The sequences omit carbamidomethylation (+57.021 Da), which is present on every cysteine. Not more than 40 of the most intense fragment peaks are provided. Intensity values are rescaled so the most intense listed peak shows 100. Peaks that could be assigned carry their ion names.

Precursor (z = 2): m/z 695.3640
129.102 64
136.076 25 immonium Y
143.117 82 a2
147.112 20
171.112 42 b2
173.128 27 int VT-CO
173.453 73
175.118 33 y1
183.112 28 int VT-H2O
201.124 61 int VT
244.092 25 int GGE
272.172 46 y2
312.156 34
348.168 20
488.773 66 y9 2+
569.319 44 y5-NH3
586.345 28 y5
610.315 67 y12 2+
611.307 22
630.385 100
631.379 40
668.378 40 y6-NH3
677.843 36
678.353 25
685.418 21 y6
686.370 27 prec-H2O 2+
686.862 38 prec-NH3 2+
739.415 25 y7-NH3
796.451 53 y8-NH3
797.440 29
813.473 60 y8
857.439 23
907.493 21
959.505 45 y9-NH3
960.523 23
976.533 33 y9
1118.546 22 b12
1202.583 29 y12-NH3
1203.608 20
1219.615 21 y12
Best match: GIGGEYGAVTGRPR, probability 99%
Calculated mass: 1388.7161 Da
Mass error: -1.9 ppm
Intensity explained: 64%
Taxon: Fusobacterium nucleatum

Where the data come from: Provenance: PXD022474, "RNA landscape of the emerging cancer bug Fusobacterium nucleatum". The biological material was derived from Fusobacterium nucleatum subsp. nucleatum ATCC 23726. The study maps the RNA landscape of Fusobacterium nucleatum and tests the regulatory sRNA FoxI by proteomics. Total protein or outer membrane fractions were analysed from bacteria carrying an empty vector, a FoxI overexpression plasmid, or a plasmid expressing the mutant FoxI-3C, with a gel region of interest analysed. Sample conditions: strain: ATCC 23726. Digestion was done with trypsin. The fragmentation method was HCD, and the measurements were made on Orbitrap Fusion.